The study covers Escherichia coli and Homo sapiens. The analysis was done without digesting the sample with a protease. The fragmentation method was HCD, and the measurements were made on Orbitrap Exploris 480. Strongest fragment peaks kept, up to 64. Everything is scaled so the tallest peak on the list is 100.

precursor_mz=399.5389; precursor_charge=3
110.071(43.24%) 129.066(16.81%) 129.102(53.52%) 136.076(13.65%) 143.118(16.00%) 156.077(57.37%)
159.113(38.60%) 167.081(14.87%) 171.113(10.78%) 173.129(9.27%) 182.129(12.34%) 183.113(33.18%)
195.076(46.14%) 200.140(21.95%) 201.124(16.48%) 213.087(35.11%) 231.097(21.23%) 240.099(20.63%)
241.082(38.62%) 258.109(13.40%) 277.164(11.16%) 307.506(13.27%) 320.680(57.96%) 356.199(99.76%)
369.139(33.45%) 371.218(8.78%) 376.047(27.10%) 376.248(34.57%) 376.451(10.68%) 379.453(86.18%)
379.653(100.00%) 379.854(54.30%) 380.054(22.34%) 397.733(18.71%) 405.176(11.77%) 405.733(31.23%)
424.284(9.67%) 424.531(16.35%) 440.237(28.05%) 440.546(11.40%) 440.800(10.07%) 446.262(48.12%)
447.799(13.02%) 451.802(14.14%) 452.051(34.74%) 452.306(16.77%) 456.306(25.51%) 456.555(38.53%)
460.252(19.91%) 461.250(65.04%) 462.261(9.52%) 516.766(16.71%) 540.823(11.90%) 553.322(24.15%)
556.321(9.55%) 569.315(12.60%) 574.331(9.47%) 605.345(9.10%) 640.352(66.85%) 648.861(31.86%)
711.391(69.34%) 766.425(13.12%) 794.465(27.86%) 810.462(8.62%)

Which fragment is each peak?
156.077 → y1 +H
440.237 → y3 +RQ
553.322 → y4 +I
277.164 → y4(2+)
640.352 → y5 +S
320.680 → y5(2+)
711.391 → y6 +A
356.199 → y6(2+)
810.462 → y7 +V
405.733 → y7(2+)
461.250 → y8-NH3(2+)
241.082 → b2-H2O
369.139 → b3-H2O
231.097 → a2
110.071 → imm H

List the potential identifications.
EEQVASIRQH (98%)

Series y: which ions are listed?
y1, y3, y4, y5, y6 and y7.

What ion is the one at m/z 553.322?
m/z 553.322 is y4: the last 4 residues (IRQH), charge 1+.

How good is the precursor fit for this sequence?
The mass error is +0.3 ppm, as the calculated m/z is 399.5388.